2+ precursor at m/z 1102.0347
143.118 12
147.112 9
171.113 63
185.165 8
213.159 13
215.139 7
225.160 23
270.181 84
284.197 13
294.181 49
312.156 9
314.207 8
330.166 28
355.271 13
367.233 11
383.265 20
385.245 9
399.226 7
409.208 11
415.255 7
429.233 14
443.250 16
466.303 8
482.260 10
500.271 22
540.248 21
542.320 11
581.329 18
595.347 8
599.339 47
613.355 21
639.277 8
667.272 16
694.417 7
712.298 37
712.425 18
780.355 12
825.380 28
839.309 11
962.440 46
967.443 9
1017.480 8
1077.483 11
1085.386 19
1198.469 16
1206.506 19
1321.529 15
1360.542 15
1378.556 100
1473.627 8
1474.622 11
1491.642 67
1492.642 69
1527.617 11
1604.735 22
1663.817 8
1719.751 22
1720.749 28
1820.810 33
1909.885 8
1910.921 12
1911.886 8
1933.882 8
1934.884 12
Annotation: y1+ +K = 147.112, y2+ +F = 294.181, y3+ +D = 409.208, y4+ +M = 540.248, y6+ +GD = 712.298, y7+ +L = 825.380, y8+ +H = 962.440, y10+ +ED = 1206.506, y11+ +D = 1321.529, y12+ +G = 1378.556, y13+ +L = 1491.642, y14+ +I = 1604.735, y15+ +D = 1719.751, y16+ +T = 1820.810, y17+ +L = 1933.882, y17++ = 967.443, b2+ +VA = 171.113, b3+ +V = 270.181, b4+ +L = 383.265, b6+ +TD = 599.339, b7+ +I = 712.425, b16+ = 1663.817, b18+ +MD = 1909.885, y12-H2O+ = 1360.542, y13-H2O+ = 1473.627, y13-NH3+ = 1474.622, b5-H2O+ = 466.303, b6-H2O+ = 581.329, b7-H2O+ = 694.417, a2+ = 143.118, a4+ = 355.271, int. VL-CO = 185.165, int. VL = 213.159, int. LT = 215.139, int. AVL = 284.197, int. LTD-H2O = 312.156, int. VLT = 314.207, int. LTD = 330.166, int. AVLT = 385.245, int. DILG = 399.226, int. VLTD = 429.233, int. LTDI = 443.250, y13+ M+1 = 1492.642, y15+ M+1 = 1720.749, y17+ M+1 = 1934.884
Best hit: VAVLTDILGDEDHLGDMDFK - 99%
PTMs: none | Molecular formula: C96H151N23O34S | Precursor mass error: +1.5 ppm | Protein match: Polyribonucleotide nucleotidyltransferase (pnp, Q6MMS2) | Taxon: Bdellovibrio bacteriovorus | Measured neutral mass: 2202.055 Da | Stretches of unproven order: V1-A2, E11-D12, G15-D16

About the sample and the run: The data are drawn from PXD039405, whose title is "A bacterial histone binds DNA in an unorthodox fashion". Digestion: trypsin. MS/MS fragmentation: HCD.